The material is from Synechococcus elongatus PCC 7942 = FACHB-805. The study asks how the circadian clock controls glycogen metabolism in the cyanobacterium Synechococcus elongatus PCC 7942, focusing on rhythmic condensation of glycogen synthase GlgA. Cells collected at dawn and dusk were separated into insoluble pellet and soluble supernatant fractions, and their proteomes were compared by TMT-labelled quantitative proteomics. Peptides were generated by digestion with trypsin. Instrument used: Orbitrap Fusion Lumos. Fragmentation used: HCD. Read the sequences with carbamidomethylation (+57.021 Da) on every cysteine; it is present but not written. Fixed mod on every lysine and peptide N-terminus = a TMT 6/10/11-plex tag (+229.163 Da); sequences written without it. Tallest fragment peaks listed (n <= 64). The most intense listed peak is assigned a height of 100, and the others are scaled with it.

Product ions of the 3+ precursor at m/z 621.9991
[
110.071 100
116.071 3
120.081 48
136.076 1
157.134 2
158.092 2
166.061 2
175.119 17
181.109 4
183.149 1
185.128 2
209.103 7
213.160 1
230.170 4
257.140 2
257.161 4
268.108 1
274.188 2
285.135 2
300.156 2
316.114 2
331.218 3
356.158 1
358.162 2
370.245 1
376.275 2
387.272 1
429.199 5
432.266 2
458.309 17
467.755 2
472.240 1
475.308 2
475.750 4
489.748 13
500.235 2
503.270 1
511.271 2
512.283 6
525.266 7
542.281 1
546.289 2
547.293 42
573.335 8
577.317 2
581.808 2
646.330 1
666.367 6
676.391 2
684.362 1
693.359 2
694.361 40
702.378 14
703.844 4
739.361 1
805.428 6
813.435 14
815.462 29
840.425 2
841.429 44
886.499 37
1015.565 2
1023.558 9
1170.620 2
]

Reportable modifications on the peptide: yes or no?
No, none to report.

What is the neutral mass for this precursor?
1862.975 Da, where the mass equals 3 times (m/z − 1.00728).

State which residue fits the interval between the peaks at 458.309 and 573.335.
Taking the difference yields 115.026, in agreement with aspartate (D), residue mass 115.027.

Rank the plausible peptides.
TTDFFHALEDALVR
Conf.: secure
Alternatives: n/a

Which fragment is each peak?
- 175.12: y1
- 274.19: y2
- 387.27: y3
- 458.31: y4
- 573.34: y5
- 702.38: y6
- 815.46: y7
- 886.50: y8
- 1023.56: y9
- 512.28: y9^2
- 1170.62: y10
- 331.22: b1
- 432.27: b2
- 547.29: b3
- 694.36: b4
- 841.43: b5
- 489.75: b6^2
- 525.27: b7^2
- 581.81: b8^2
- 646.33: b9^2
- 703.84: b10^2
- 739.36: b11^2
- 158.09: y1-NH3
- 257.16: y2-NH3
- 370.25: y3-NH3
- 684.36: y6-H2O
- 666.37: a4
- 813.44: a5
- 157.13: internal AL-CO
- 181.11: internal HA-CO
- 185.13: internal AL
- 209.10: internal HA
- 213.16: internal LV
- 257.14: internal FH-CO
- 285.14: internal FH
- 300.16: internal DAL
- 316.11: internal EDA
- 358.16: internal LED
- 429.20: internal ALED
- 110.07: immonium H
- 120.08: immonium F
- 230.17: intact tag

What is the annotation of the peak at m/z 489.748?
It is b6^2 at m/z 489.748: the first 6 residues (TTDFFH), charge 2+.

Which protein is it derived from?
Nuclease SbcCD subunit D (Synpcc7942_1252, Q31NT7), residues 23 to 36; it is shared, with other genes numbering 1.

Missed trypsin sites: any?
None were missed.